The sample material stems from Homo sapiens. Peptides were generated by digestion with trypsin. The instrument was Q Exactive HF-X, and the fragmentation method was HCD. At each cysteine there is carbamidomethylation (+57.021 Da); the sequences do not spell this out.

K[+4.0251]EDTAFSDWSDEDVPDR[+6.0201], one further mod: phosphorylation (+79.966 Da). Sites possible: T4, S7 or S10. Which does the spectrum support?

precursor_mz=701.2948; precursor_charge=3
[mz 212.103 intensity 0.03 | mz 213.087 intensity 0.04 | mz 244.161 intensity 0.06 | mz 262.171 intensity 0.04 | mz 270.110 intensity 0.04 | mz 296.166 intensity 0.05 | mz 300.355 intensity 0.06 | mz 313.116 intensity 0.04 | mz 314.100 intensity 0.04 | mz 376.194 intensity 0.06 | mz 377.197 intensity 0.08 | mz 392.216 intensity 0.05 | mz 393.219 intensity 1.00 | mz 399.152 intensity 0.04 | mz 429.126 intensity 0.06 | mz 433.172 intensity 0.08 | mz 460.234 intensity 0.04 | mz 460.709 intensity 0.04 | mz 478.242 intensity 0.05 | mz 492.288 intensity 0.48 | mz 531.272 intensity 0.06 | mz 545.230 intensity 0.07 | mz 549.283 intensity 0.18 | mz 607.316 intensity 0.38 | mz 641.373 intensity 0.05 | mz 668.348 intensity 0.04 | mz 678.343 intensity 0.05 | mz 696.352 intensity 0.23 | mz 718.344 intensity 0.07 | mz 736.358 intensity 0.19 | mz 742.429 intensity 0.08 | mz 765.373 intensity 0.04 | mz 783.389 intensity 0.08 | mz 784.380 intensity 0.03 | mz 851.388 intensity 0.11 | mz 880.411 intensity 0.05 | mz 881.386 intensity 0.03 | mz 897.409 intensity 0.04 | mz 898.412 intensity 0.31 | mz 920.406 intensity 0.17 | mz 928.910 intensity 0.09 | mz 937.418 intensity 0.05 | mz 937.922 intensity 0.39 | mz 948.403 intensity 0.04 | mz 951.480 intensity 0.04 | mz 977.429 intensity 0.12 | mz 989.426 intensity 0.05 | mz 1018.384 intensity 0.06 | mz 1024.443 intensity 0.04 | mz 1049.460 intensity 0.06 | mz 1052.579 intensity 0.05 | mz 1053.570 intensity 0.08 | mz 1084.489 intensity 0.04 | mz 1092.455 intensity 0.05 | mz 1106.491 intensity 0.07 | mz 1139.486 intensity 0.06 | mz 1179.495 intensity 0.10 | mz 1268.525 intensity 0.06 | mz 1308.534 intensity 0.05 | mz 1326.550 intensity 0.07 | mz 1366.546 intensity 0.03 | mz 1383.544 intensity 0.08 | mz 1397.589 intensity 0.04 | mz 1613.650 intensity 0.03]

It is on S10, making the peptide K[+4.0251]EDTAFSDWS[+79.9663]DEDVPDR[+6.0201]. Putting the modification on S10 matches b7+ at 783.389, b8+ at 898.412 and y8+ at 1018.384; putting it on S7 does not. Fits S10, not T4: b5+ at 549.283, b6+ at 696.352 and b8+ at 898.412.

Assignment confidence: 0.99
Matched peaks:
y2+ +DR[+6.0201]	296.166
y3+ +P	393.219
y4+ +V	492.288
y5+ +D	607.316
y6+ +E	736.358
y7+ +D	851.388
y8+ +S[+79.9663]	1018.384
b2+ +K[+4.0251]E	262.171
b3+ +D	377.197
b4+ +T	478.242
b5+ +A	549.283
b6+ +F	696.352
b7+ +S	783.389
b8+ +D	898.412
b9+ +W	1084.489
y3-NH3+	376.194
y6-H2O+	718.344
y8-H3PO4+	920.406
y8-H3PO4++	460.709
y9-H3PO4+	1106.491
y11-H3PO4+	1308.534
b2-H2O+	244.161
b4-H2O+	460.234
b5-H2O+	531.272
b6-H2O+	678.343
b7-H2O+	765.373
b8-NH3+	881.386
b12-H3PO4+	1397.589
int(PD)	213.087